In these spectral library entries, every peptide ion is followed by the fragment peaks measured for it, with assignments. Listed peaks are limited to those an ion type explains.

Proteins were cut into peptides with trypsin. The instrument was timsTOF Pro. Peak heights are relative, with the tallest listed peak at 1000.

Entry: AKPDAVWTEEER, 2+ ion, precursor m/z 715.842
466.222(107) <b5-NH3>
562.242(55) <y4>
607.768(63) <y10-NH3++>
616.275(1000) <y10++>
663.287(264) <y5>
707.331(78) <precursor-NH3++>
849.365(758) <y6>
948.429(130) <y7>
998.475(110) <b9>
1019.477(103) <y8>
1134.499(247) <y9>
1231.550(658) <y10>
Estimated probability: 0.99

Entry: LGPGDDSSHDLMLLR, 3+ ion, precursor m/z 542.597
401.279(199) <y3>
422.202(192) <b5-H2O>
485.895(588) <y13+++>
492.758(164) <y8++>
532.321(224) <y4>
593.786(259) <y10++>
645.401(369) <y5>
679.819(486) <y12++>
728.336(241) <y13++>
760.424(1000) <y6>
Estimated probability: 0.99